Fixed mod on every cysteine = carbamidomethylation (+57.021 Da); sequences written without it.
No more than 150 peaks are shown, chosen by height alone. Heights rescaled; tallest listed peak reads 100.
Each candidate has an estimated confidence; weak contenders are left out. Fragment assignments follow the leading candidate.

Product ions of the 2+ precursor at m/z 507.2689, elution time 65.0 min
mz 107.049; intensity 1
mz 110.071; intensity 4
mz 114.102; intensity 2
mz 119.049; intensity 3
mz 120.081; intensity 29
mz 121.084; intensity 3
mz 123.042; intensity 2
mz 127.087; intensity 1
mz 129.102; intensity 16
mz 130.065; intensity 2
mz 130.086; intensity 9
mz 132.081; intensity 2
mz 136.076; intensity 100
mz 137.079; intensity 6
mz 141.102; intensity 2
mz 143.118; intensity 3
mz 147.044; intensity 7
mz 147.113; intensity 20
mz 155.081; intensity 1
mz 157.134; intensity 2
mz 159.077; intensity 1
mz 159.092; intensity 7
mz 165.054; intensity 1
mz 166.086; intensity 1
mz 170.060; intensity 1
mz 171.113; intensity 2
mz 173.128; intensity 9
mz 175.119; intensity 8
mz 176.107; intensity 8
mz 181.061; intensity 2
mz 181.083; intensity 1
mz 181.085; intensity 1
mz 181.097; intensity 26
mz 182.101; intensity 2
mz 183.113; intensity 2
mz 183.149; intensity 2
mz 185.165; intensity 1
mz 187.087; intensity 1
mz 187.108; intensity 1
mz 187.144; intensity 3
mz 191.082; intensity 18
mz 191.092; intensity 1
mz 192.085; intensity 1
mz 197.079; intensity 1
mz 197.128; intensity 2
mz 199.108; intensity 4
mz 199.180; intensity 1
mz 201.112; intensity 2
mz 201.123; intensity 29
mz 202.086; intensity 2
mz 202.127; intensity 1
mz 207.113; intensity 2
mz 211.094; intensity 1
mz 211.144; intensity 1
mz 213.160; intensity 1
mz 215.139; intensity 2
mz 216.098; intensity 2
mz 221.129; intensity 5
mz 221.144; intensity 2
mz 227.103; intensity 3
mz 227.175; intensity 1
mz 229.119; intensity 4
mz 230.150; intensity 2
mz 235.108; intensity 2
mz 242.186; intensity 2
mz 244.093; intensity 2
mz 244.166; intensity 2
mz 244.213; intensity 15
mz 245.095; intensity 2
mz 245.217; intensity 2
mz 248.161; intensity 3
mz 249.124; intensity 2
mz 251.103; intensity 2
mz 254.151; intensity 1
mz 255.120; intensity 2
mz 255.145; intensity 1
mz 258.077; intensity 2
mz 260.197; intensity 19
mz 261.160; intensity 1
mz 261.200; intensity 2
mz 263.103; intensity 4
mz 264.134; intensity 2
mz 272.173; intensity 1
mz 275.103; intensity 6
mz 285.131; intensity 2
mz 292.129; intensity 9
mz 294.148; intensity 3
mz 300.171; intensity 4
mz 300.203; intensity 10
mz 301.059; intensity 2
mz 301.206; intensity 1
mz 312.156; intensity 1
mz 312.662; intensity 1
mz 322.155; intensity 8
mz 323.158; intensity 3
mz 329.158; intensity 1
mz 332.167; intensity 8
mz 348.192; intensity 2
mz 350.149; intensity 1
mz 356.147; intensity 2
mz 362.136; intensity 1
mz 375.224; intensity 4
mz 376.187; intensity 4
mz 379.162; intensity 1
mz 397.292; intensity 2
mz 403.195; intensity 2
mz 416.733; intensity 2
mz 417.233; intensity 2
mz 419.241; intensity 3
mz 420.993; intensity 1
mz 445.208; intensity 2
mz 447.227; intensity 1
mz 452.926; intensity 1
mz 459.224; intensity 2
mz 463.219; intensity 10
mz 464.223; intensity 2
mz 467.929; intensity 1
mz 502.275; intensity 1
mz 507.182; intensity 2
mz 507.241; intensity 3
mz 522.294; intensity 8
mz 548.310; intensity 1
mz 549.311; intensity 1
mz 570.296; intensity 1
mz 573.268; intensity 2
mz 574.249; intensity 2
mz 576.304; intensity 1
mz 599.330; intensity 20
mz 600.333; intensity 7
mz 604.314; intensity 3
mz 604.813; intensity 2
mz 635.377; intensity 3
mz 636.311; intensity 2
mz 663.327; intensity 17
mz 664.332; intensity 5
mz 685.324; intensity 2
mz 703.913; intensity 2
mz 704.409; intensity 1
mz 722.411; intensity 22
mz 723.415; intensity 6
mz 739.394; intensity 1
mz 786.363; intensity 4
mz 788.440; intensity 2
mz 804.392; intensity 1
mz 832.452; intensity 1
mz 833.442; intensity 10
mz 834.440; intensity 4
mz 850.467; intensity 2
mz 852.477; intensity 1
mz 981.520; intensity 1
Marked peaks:
147.113  y1 +K
260.197  y2 +I
375.224  y3 +D
522.294  y4 +F
635.377  y5 +I
722.411  y6 +S
850.467  y7 +Q
292.129  b2 +YQ
379.162  b3 +S
129.102  y1-H2O
130.086  y1-NH3
242.186  y2-H2O
832.452  y7-H2O
833.442  y7-NH3
416.733  y7-H2O²⁺
275.103  b2-NH3
362.136  b3-NH3
264.134  a2
173.128  SI-CO internal
183.113  SI-H2O internal
201.123  SI internal
216.098  QS internal
229.119  DI internal
235.108  FD-CO internal
261.160  IF internal
263.103  FD internal
348.192  SIF internal
376.187  IFD internal
463.219  SIFD internal
120.081  Imm-F
136.076  Imm-Y
121.084  Imm-F M+1
137.079  Imm-Y M+1
202.127  SI internal M+1
261.200  y2 M+1
417.233  y7-H2O²⁺ M+1
464.223  SIFD internal M+1
723.415  y6 M+1
834.440  y7-NH3 M+1
Peptide: YQSIFDIK, probability 99%
Chemical formula: C48H72N10O14 | Mass error: +0.3 ppm | Matched intensity: 51% | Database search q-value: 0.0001 | Order taken from the database: none

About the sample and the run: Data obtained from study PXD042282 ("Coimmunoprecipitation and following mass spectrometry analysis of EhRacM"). Taxonomy: Entamoeba histolytica HM-1:IMSS. The sample: strain: HM-1:IMSS; material: trophozoites; genotype: HA-EhRacM overexpression; treatment: DSP crosslinking; medium: BIS medium; extract: anti-HA co-immunoprecipitation eluate. Digested with trypsin. The data come from Orbitrap Fusion Lumos.